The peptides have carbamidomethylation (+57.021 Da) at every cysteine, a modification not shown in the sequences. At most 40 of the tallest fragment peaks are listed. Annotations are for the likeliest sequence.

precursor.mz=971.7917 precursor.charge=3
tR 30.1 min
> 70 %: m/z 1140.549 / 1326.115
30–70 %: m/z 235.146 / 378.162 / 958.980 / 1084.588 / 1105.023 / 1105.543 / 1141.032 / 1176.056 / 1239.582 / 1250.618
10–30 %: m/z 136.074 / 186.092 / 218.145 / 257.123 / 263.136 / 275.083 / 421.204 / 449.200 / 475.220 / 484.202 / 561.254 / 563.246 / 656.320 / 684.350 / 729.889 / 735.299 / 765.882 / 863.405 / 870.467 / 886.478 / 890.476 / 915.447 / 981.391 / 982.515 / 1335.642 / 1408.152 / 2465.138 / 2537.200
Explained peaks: 982.515: y8, 1239.582: y10, 684.350: y11^2, 765.882: y12^2, 915.447: y15^2, 958.980: y16^2, 1105.023: y18^2, 1140.549: y19^2, 1176.056: y20^2, 2465.138: y21, 1326.115: y23^2, 263.136: b2, 378.162: b3, 449.200: b4, 563.246: b5, 235.146: a2, 421.204: a4, 257.123: internal ANA, 136.074: immonium Y
Proposed sequence: VYDANAAEYSAVEYKEQIVDSMVYR - 99%
Modified residues: none | Molecular formula: C129H193N31O44S | Matched intensity: 59% | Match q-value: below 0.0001 | Residues the ladder does not order: V1-Y2, E8-Y9, A11-E13, E16-Q17, I18-R25

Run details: The digestion used trypsin. Instrument = TripleTOF 6600+.